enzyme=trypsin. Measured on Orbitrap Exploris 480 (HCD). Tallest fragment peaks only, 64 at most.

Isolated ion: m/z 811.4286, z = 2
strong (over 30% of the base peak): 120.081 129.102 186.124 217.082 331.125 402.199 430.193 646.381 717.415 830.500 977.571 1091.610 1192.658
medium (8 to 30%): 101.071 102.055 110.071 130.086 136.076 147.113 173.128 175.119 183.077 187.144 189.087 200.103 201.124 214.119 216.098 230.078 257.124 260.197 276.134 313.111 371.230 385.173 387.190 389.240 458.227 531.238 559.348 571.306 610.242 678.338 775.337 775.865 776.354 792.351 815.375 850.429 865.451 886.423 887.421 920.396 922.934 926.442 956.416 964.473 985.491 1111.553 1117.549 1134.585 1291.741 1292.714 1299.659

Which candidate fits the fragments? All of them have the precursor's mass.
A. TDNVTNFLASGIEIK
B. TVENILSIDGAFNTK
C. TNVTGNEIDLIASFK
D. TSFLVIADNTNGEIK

Selected: A, TDNVTNFLASGIEIK. Matches (b and y ions) = 15 for A, 3 for B, 2 for C and 4 for D.

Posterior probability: 99%
What each peak is:
| m/z | ion |
|---|---|
| 102.055 | immonium E |
| 120.081 | immonium F |
| 129.102 | y1-H2O |
| 130.086 | y1-NH3 |
| 147.113 | y1 |
| 173.128 | int VT-CO |
| 186.124 | int NV-CO |
| 189.087 | a2 |
| 201.124 | int VT |
| 214.119 | int NV |
| 216.098 | int TN |
| 217.082 | b2 |
| 230.078 | int DN |
| 260.197 | y2 |
| 313.111 | b3-H2O |
| 331.125 | b3 |
| 371.230 | y3-H2O |
| 387.190 | int SGIE |
| 389.240 | y3 |
| 402.199 | a4 |
| 430.193 | b4 |
| 531.238 | b5 |
| 559.348 | y5 |
| 646.381 | y6 |
| 717.415 | y7 |
| 792.351 | b7 |
| 830.500 | y8 |
| 887.421 | b8-H2O |
| 977.571 | y9 |
| 1091.610 | y10 |
| 1192.658 | y11 |